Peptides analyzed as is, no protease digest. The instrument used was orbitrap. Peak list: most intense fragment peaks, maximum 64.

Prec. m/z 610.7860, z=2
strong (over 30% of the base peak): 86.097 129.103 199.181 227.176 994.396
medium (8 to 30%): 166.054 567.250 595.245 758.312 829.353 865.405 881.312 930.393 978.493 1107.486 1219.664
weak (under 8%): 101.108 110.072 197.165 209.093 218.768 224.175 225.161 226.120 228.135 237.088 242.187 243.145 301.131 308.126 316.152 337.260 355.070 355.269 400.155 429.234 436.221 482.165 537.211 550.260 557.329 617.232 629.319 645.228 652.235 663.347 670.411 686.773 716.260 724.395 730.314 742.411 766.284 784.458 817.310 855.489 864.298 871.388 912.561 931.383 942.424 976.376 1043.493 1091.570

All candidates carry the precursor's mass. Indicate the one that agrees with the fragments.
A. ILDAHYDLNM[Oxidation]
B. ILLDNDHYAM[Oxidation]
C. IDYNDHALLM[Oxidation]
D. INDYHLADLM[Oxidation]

ILLDNDHYAM[Oxidation] (B).

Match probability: 0.99
Peak assignments: 86.097 [immonium L/I], 199.181 [a2], 994.396 [y8], 227.176 [b2], 881.312 [y7], 930.393 [y8-CH4SO], 1107.486 [y9], 166.054 [y1], 237.088 [y2], 537.211 [y4], 766.284 [y6], 482.165 [int(DNDH)], 110.072 [immonium H], 817.310 [y7-CH4SO], 976.376 [y8-H2O], 301.131 [int(HY)], 652.235 [y5], 400.155 [y3]